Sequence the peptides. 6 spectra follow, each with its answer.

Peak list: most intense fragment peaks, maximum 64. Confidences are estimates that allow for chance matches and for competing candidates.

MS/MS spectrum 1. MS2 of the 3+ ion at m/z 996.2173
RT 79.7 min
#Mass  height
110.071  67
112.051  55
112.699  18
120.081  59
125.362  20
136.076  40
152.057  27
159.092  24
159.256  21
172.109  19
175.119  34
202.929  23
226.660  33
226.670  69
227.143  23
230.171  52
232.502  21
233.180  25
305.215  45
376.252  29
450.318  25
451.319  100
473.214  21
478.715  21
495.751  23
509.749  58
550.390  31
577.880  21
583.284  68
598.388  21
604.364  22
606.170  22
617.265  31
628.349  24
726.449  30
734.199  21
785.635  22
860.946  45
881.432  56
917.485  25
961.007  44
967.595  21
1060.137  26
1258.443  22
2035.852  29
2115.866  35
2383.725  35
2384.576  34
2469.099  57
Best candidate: [+304.2071]-AIDALREFNEEGALSVLQQFK[+304.2071] (90%)
Labelled peaks: {"imm. F": 120.081, "whole tag": 305.215, "b1": 376.252, "y1": 451.319, "y2": 598.388, "b3": 604.364, "y3": 726.449, "b13++": 860.946, "b14++": 917.485, "b15++": 961.007, "y5": 967.595}

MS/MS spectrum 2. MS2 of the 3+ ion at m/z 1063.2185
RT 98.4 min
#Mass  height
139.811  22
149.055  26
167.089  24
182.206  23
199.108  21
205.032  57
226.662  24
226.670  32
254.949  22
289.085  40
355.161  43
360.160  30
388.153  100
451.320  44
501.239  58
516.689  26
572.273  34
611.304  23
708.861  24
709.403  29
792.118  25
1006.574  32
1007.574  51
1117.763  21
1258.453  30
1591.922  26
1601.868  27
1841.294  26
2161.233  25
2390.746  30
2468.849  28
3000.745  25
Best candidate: [+42.0106]-MDVLAEEFGNLTPEQLAAPIPTVEEK[+304.2071] (90%)
Labelled peaks: {"b2": 289.085, "int(PEQ)": 355.161, "a3": 360.160, "b3": 388.153, "y1": 451.320, "b4": 501.239, "b5": 572.273, "y3": 709.403, "y6": 1006.574}

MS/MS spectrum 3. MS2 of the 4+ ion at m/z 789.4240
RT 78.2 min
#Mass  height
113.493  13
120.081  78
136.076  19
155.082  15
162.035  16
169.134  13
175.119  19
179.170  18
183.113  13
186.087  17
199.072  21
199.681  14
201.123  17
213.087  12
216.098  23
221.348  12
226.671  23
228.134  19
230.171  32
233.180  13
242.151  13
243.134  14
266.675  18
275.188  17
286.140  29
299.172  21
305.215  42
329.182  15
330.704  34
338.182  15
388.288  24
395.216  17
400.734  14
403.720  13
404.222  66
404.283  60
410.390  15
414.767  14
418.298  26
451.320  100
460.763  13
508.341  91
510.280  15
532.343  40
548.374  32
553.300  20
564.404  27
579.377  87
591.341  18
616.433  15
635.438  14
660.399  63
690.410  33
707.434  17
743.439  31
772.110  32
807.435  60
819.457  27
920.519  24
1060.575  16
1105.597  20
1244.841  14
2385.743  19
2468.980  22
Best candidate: [+304.2071]-VQQM[+15.9949]IGQIDGLISQLEMDQQAGK[+304.2071] (90%)
Labelled peaks: {"int(IDG)": 286.140, "int(IGQ)": 299.172, "whole tag": 305.215, "int(ISQ)": 329.182, "b1": 404.283, "y1": 451.320, "y2": 508.341, "b2": 532.343, "y3": 579.377, "b3": 660.399, "y4-NH3": 690.410, "y4": 707.434, "b4-CH4SO": 743.439, "b4": 807.435, "b5": 920.519, "b7": 1105.597}

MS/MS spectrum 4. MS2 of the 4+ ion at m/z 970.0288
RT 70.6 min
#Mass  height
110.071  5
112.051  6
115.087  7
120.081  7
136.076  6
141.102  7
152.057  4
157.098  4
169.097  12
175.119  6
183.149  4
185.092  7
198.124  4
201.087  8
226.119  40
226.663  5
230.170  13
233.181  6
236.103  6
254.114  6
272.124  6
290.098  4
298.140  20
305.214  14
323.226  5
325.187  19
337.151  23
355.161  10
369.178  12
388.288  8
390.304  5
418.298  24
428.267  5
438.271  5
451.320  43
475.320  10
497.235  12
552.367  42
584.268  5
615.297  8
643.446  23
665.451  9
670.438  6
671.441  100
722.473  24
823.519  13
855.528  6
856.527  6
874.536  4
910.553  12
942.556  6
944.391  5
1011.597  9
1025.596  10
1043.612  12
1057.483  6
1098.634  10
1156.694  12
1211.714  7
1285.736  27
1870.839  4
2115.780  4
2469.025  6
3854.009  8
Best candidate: [+304.2071]-LGPVPSSTIEPAEAQSASSDLPQVLSTSTGLTK[+304.2071] (99%)
Labelled peaks: {"int(PA-CO)": 141.102, "int(PS-CO)": 157.098, "int(PA)": 169.097, "int(PS)": 185.092, "int(PQ-CO)": 198.124, "int(AE)": 201.087, "int(PQ)": 226.119, "int(PSS-H2O)": 254.114, "int(PSS)": 272.124, "int(SSD)": 290.098, "int(EPA)": 298.140, "whole tag": 305.214, "int(PQV)": 325.187, "int(PAEA)": 369.178, "a1": 390.304, "b1": 418.298, "int(LPQV)": 438.271, "y1": 451.320, "b2": 475.320, "int(PAEAQ)": 497.235, "y2": 552.367, "int(PAEAQS)": 584.268, "int(PSSTIE)": 615.297, "a4": 643.446, "y3": 665.451, "b4": 671.441, "y4": 722.473, "y5": 823.519, "b6": 855.528, "b6 isotope": 856.527, "y6": 910.553, "b7": 942.556, "y7": 1011.597, "b8-H2O": 1025.596, "b8": 1043.612, "y8": 1098.634, "b9": 1156.694, "y9": 1211.714, "b10": 1285.736}

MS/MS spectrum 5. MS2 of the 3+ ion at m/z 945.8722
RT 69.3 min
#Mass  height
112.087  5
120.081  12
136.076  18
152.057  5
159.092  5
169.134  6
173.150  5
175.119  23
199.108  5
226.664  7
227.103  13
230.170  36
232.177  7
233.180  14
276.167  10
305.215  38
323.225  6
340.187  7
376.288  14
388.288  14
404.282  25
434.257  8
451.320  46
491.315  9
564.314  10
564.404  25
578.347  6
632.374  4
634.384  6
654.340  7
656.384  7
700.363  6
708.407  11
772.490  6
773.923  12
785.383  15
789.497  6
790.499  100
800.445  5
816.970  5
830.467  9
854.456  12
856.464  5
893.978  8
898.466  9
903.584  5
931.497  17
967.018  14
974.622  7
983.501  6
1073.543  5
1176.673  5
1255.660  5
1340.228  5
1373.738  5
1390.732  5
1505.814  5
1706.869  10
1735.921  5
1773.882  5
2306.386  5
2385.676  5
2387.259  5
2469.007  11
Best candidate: [+304.2071]-VSSFEEK[+304.2071]MISDAIPELK[+304.2071] (99%)
Labelled peaks: {"imm. F": 120.081, "int(PE-CO)": 199.108, "int(PE)": 227.103, "whole tag": 305.215, "int(IPE)": 340.187, "a1": 376.288, "b1": 404.282, "y1": 451.320, "b2": 491.315, "y2": 564.404, "b3": 578.347, "b7++": 708.407, "y4-H2O": 772.490, "b8++": 773.923, "y4": 790.499, "b9++": 830.467, "b5": 854.456, "y5": 903.584, "b11++": 931.497, "b12++": 967.018, "y6": 974.622, "b6": 983.501, "y8": 1176.673}

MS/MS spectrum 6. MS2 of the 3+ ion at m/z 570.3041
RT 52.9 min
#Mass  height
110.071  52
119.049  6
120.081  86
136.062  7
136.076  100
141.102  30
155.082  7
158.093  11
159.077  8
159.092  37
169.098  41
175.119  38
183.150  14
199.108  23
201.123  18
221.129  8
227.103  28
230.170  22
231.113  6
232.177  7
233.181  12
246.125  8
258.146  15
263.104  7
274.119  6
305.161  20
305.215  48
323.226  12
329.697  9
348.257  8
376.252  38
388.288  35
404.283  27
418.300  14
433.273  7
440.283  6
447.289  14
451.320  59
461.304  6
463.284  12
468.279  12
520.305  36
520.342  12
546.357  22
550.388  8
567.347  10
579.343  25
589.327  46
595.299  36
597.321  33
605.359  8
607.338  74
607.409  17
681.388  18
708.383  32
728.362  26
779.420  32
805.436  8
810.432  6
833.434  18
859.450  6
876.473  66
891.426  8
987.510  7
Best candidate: [+304.2071]-ASGSPEPAISWFR (99%)
Labelled peaks: {"imm. F": 120.081, "int(PA-CO)": 141.102, "y1-NH3": 158.093, "imm. W": 159.092, "int(PA)": 169.098, "y1": 175.119, "int(PE-CO)": 199.108, "int(IS)": 201.123, "int(PE)": 227.103, "y3-NH3++": 246.125, "int(SW)": 274.119, "y2-NH3": 305.161, "whole tag": 305.215, "a1": 348.257, "b1": 376.252, "b2": 463.284, "b3": 520.305, "a4": 579.343, "b4-H2O": 589.327, "y4": 595.299, "b4": 607.338, "y5": 708.383, "y6": 779.420, "a6": 805.436, "b6": 833.434, "y7-NH3": 859.450, "y7": 876.473, "y8-H2O": 987.510}

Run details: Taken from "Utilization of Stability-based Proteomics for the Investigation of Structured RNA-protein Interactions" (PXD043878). Sample organism: Homo sapiens. Recorded for this sample: strain: LNCaP; material: nuclear lysate. Proteolysis was carried out with trypsin. MS instrument: Orbitrap Exploris 480 | fragmentation: HCD.